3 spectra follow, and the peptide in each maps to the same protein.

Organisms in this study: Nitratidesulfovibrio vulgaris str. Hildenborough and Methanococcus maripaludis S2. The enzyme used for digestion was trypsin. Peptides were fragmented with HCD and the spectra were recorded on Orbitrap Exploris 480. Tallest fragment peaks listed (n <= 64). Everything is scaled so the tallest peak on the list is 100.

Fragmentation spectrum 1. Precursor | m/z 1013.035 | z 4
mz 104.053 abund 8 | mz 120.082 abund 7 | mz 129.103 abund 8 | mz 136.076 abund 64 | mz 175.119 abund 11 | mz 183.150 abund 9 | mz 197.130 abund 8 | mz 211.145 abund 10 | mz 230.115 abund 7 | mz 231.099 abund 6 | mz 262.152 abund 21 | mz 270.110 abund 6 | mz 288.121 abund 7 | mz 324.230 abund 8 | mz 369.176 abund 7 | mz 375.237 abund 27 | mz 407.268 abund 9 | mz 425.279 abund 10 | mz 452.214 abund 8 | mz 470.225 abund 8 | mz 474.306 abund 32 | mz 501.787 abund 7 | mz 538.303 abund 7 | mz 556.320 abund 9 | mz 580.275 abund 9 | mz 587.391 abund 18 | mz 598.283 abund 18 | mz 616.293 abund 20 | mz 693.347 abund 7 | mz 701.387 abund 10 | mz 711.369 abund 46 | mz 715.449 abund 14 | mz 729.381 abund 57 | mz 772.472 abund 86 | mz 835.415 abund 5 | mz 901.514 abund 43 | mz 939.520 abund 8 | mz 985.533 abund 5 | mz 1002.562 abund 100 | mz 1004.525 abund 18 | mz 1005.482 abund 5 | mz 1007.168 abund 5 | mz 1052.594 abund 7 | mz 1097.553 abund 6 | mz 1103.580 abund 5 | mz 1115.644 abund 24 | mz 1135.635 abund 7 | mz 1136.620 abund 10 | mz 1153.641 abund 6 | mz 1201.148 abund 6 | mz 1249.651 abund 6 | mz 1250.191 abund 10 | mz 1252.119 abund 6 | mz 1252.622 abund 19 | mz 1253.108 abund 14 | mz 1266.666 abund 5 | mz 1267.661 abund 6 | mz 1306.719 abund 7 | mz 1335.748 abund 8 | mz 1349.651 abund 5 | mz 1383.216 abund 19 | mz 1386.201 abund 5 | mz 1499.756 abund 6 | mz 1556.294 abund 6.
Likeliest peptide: EGTVTQIPILTMPDDDITHPIPDLTGYITEGQIVLSR (prob. 99%)
Peak labels: y1 = 175.119, y2 = 262.152, y3 = 375.237, y4 = 474.306, y5 = 587.391, y6 = 715.449, y7 = 772.472, y8 = 901.514, y9 = 1002.562, y9++ = 501.787, y10 = 1115.644, y25++ = 1383.216, b3 = 288.121, b6 = 616.293, b7 = 729.381, b9 = 939.520, b10 = 1052.594, b11 = 1153.641, b26++ = 1386.201, y9-NH3 = 985.533, b3-H2O = 270.110, b4-H2O = 369.176, b5-H2O = 470.225, b6-H2O = 598.283, b7-H2O = 711.369, b11-H2O = 1135.635, b11-NH3 = 1136.620, b12-NH3 = 1267.661, a7 = 701.387, int. IP-CO = 183.150, int. IP = 211.145, int. TQ = 230.115, int. TE = 231.099, int. IPI = 324.230, int. PILT = 425.279, int. PILTM = 556.320, imm M = 104.053, imm Y = 136.076

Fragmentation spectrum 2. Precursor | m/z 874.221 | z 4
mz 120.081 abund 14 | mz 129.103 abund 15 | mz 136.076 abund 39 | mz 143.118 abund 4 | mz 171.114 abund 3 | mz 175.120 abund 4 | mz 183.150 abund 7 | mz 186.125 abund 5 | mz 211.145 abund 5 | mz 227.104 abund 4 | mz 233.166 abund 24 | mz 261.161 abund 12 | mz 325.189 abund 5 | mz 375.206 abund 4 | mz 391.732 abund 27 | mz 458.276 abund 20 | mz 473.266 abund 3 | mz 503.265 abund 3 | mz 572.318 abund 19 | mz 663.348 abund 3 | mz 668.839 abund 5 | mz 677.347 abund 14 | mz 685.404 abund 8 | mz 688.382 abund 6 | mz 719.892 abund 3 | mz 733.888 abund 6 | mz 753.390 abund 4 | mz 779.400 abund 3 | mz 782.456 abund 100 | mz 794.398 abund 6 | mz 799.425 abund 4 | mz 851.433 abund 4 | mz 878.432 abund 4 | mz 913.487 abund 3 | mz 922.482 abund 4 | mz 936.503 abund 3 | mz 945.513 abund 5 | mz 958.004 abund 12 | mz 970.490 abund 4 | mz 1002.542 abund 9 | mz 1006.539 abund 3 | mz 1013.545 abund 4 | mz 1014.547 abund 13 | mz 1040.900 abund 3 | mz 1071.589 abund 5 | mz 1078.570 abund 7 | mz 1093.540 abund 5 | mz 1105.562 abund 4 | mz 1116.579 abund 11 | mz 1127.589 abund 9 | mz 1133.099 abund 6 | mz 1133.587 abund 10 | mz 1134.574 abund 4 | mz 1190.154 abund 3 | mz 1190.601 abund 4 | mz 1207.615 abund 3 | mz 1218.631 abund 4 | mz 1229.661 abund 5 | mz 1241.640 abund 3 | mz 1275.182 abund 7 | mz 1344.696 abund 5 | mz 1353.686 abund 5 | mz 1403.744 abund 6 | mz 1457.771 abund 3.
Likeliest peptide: IFNGAGKPLDGGPEIIAEEKLDINGYPLNPVSR (prob. 99%)
Peak labels: y1 = 175.120, y4 = 458.276, y5 = 572.318, y6 = 685.404, y7 = 782.456, y7++ = 391.732, y8 = 945.513, y8++ = 473.266, y9 = 1002.542, y10 = 1116.579, y11 = 1229.661, y12 = 1344.696, y13 = 1457.771, y16++ = 922.482, y17++ = 958.004, y18++ = 1014.547, y26++ = 1403.744, y31+++ = 1078.570, b2 = 261.161, b3 = 375.206, b5 = 503.265, b7 = 688.382, b10 = 1013.545, b12 = 1127.589, b14 = 1353.686, b14++ = 677.347, b15++ = 733.888, b22++ = 1133.099, b25++ = 1275.182, y16-H2O++ = 913.487, b13-NH3 = 1207.615, b14-NH3++ = 668.839, a2 = 233.166, int. PL-CO = 183.150, int. GK = 186.125, int. PL = 211.145, int. PE = 227.104, int. PLN = 325.189, imm F = 120.081, imm Y = 136.076

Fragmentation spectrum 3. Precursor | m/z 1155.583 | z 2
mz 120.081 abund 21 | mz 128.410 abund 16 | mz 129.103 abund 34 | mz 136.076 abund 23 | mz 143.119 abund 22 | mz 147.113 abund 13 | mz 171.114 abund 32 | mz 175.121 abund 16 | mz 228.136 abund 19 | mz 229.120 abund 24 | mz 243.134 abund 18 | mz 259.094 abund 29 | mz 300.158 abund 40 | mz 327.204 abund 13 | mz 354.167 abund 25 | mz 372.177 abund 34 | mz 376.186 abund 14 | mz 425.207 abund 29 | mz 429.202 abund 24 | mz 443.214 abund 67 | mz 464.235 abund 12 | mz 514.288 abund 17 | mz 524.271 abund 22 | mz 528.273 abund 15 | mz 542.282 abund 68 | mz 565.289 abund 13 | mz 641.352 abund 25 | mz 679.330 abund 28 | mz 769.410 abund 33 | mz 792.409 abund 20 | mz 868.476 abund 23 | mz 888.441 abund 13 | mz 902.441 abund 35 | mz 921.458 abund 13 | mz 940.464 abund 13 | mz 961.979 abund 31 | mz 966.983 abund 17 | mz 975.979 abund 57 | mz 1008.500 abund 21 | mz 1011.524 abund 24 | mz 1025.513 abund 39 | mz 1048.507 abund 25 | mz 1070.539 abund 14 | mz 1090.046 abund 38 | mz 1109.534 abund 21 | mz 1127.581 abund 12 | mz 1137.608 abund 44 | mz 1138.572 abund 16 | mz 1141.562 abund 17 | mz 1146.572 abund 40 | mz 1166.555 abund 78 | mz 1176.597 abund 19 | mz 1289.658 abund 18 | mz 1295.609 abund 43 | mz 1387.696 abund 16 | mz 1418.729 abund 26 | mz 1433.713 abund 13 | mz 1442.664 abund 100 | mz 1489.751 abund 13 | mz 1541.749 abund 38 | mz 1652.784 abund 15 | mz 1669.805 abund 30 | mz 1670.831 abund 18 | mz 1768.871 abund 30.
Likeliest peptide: EEIAVVQVFEGTSELNTSETK (prob. 99%)
Peak labels: y1 = 147.113, y4 = 464.235, y5 = 565.289, y6 = 679.330, y7 = 792.409, y8 = 921.458, y9 = 1008.500, y10 = 1109.534, y11 = 1166.555, y12 = 1295.609, y13 = 1442.664, y14 = 1541.749, y15 = 1669.805, y16 = 1768.871, b2 = 259.094, b3 = 372.177, b4 = 443.214, b5 = 542.282, b6 = 641.352, b7 = 769.410, b8 = 868.476, y1-H2O = 129.103, y15-NH3 = 1652.784, b3-H2O = 354.167, b4-H2O = 425.207, b5-H2O = 524.271, a5 = 514.288, parent-H2O++ = 1146.572, int. AV-CO = 143.119, int. AV = 171.114, int. VQ = 228.136, int. EI = 243.134, int. VVQ = 327.204, int. VFE = 376.186, imm F = 120.081

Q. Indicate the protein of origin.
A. A-type ATP synthase subunit B (atpB, Q6LYE6, Methanococcus maripaludis).

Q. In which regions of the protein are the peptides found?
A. EEIAVVQVFEGTSELNTSETK (54-74), IFNGAGKPLDGGPEIIAEEKLDINGYPLNPVSR (94-126), EGTVTQIPILTMPDDDITHPIPDLTGYITEGQIVLSR (300-336).

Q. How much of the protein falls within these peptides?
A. 91 of the 462 residues, or 20%.